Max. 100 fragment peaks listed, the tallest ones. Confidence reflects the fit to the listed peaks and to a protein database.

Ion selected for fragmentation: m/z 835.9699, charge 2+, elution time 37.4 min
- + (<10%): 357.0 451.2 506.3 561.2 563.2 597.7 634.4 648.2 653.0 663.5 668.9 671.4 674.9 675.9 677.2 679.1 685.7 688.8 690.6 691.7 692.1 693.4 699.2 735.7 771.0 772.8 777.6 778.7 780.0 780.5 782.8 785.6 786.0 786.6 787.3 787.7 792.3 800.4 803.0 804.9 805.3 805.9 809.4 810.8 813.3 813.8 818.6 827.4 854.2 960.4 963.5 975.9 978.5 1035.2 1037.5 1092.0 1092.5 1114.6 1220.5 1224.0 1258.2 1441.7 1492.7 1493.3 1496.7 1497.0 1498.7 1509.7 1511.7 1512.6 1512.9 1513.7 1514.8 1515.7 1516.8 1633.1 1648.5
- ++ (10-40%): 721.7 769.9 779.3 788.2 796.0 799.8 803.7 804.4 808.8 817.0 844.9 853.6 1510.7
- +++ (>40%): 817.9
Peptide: (+304.21)-SNQGTSVNQK(+304.21) (very likely)
Chemical formula: C57[13C]14H121N17[15N]4O24; Cleavages seen: 5 of 9; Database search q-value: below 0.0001; Measured neutral mass: 1669.925 Da; Residues the ladder does not order: S1-N2, G4-V7
Identified fragments: b2 (506.3); b3 (634.4); y3 (693.4); b5 or y4 (792.3); b7 (978.5); y7 (1037.5); b8 (1092.5); b9 (1220.5)

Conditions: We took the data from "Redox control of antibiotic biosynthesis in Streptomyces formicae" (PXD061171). The sample material stems from Streptomyces formicae. Sample conditions: material: whole-cell biomass; medium: SFM agar; time: 5 days growth. The proteins had been digested by trypsin. Spectra were acquired by CID fragmentation; the instrument was Orbitrap Eclipse. Fragment masses are of low resolution, good to about 0.5 m/z.